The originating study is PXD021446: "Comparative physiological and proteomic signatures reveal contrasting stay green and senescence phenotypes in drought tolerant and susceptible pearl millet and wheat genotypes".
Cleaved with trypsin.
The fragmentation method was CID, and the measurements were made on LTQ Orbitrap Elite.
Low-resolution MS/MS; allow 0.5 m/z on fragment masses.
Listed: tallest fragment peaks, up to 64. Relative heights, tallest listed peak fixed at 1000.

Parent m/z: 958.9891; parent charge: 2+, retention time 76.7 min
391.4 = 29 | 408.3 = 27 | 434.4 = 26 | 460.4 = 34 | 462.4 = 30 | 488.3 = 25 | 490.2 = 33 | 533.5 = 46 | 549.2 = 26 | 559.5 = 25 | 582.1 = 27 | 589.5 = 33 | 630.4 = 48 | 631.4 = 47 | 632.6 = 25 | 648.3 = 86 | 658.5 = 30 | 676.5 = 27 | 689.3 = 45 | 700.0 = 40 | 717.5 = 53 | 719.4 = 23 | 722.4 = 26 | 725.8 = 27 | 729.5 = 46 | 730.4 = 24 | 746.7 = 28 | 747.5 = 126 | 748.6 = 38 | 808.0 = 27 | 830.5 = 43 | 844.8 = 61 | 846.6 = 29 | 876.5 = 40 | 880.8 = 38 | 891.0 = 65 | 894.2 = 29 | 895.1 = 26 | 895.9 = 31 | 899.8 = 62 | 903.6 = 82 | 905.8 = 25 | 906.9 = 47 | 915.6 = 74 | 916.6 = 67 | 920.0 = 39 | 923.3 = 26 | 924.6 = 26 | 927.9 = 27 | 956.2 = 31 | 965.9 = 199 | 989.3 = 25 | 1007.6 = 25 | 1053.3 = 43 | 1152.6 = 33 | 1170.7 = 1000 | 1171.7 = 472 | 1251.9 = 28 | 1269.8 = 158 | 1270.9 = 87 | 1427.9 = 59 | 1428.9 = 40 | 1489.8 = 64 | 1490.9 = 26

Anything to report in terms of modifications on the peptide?
No, none.

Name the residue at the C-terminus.
Lysine (K)

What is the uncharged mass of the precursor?
The neutral mass is 1915.964 Da, from (m/z − 1.00728) × 2.

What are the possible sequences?
AAVDAGYVPNELQVGQTGK
ID confidence: near certain, 99%

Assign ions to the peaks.
490.2 (y5), 589.5 (y6), 630.4 (b7-H2O), 648.3 (b7), 717.5 (y7), 719.4 (a8), 729.5 (b8-H2O), 747.5 (b8), 748.6 (b8+i), 830.5 (y8), 1152.6 (y11-H2O), 1170.7 (y11), 1171.7 (y11+i), 1269.8 (y12), 1270.9 (y12+i), 1489.8 (y14), 1490.9 (y14+i)

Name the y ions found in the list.
y5, y6, y7, y8, y11, y12 and y14.

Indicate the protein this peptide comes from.
Electron transfer flavoprotein subunit alpha (LOC123114166, A0A3B6LW11, Triticum aestivum), residues 308 to 326; number of other genes with the same peptide: 2.